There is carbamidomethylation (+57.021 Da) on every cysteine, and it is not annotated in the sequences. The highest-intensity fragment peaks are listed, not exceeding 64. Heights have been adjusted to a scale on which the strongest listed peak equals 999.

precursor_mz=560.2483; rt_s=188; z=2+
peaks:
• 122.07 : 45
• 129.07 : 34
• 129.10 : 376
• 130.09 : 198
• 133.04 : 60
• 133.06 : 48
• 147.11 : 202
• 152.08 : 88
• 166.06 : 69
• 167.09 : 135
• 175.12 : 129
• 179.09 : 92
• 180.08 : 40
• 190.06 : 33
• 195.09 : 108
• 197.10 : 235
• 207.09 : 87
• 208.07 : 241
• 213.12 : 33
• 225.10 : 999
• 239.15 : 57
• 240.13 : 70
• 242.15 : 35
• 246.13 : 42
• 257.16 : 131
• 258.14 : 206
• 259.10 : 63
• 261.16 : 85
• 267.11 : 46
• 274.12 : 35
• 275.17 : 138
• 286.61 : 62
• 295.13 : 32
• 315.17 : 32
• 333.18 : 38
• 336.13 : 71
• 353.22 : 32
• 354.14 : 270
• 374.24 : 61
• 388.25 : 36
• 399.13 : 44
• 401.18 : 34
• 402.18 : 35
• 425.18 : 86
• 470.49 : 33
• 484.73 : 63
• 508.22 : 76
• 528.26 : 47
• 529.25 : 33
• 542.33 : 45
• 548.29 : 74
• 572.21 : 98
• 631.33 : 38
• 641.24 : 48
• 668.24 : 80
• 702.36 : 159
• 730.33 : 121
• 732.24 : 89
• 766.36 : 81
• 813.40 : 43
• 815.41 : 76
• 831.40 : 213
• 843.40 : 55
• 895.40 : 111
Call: SHEAM[+15.9949]CIQK
Assignment confidence: confident, 99%
Calculated mass: 1118.4849 Da | Explained intensity: 66% | Backbone bonds with an ion: 7 of 8 | Residues the ladder does not order: S1-H2
Marked peaks: 129.10 [y1-H2O], 130.09 [y1-NH3], 133.04 [C(cam) immonium], 147.11 [y1], 197.10 [a2], 207.09 [b2-H2O], 225.10 [b2], 242.15 [internal IQ], 246.13 [internal CI-CO], 257.16 [y2-H2O], 258.14 [y2-NH3], 267.11 [internal HE], 274.12 [internal CI], 275.17 [y2], 286.61 [b5²⁺], 336.13 [b3-H2O], 354.14 [b3], 388.25 [y3], 402.18 [internal CIQ], 425.18 [b4], 508.22 [y8-NH3²⁺], 548.29 [y4], 572.21 [b5], 631.33 [y5-CH4SO], 668.24 [b6-CH4SO], 702.36 [y6-CH4SO], 732.24 [b6], 766.36 [y6], 831.40 [y7-CH4SO], 895.40 [y7]

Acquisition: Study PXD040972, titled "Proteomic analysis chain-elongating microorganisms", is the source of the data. Recorded for this sample: organism: Clostridium kluyveri-dominated enrichment culture; material: cell pellet; medium: mineral medium. Proteins were digested with trypsin. Data were collected with HCD fragmentation on Q Exactive.